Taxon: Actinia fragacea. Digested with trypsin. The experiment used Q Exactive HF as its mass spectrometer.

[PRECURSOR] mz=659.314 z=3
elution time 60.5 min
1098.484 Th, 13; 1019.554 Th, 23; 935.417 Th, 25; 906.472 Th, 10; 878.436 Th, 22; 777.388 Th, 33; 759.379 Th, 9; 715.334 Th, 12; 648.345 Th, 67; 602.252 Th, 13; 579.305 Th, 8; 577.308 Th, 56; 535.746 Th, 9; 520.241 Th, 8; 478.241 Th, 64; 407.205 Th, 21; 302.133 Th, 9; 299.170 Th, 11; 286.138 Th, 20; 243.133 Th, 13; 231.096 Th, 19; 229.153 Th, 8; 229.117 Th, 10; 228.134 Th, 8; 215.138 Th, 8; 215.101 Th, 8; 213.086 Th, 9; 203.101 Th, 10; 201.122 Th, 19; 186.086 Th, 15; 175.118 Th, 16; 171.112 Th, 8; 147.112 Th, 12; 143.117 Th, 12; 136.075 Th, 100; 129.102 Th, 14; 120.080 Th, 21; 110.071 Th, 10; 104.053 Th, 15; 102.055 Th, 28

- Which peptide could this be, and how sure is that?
  YDVHSLYGYTEAVATMR
Confidence in the match: almost certain

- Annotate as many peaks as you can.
  - 136.08: Imm-Y
- 648.35: y6
- 478.24: y4
- 577.31: y5
- 777.39: y7
- 102.06: Imm-E
- 935.42: b8
- 878.44: y8
- 407.21: y3
- 201.12: internal SL
- 231.10: internal TE
- 175.12: y1
- 104.05: Imm-M
- 602.25: b5
- 1098.48: b9
- 143.12: internal AV-CO
- 715.33: b6
- 110.07: Imm-H
- 203.10: internal TE-CO
- 302.13: internal TEA
- 759.38: y7-H2O
- 213.09: internal TE-H2O
- 171.11: internal AV
- 215.10: internal DV